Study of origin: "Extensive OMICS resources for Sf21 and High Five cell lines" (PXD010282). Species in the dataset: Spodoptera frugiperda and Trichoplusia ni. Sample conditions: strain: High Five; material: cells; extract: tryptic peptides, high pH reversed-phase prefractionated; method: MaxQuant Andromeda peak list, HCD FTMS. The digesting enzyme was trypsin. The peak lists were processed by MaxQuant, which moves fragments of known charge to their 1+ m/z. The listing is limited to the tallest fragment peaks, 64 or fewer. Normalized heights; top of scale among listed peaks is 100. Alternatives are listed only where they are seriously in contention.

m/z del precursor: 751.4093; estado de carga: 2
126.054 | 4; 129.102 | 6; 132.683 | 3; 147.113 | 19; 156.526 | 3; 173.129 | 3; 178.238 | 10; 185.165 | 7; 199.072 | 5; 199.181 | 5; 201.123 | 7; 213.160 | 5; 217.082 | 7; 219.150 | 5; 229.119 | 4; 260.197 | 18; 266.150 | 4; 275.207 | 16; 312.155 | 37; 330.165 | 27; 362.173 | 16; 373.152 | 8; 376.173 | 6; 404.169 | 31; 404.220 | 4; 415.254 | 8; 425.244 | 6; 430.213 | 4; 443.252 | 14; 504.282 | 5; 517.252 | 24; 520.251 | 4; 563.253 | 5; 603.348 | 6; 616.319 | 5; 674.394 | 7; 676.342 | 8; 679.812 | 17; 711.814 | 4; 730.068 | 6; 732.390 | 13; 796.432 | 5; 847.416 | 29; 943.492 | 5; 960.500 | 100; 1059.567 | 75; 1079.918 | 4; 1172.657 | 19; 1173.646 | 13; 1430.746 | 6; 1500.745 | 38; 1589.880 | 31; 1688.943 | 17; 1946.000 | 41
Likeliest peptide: ESLLVLDEVNDKK
Match confidence: 99%
Elemental formula: C65H112N16O24
Mass error: +0.3 ppm
Intensity explained: 54%
Backbone bonds with an ion: 10 of 12
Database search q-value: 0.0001
Order not shown by the fragments: E1-S2, N10-D11
Assigned peaks:
  147.113 y1
  275.207 y2
  504.282 y4
  603.348 y5
  732.390 y6
  847.416 y7
  960.500 y8
  1059.567 y9
  1172.657 y10
  217.082 b2
  330.165 b3
  443.252 b4
  129.102 y1-H2O
  199.072 b2-H2O
  312.155 b3-H2O
  425.244 b4-H2O
  415.254 a4
  173.129 int SL-CO
  185.165 int LV-CO
  201.123 int SL
  213.160 int LV
  229.119 int LD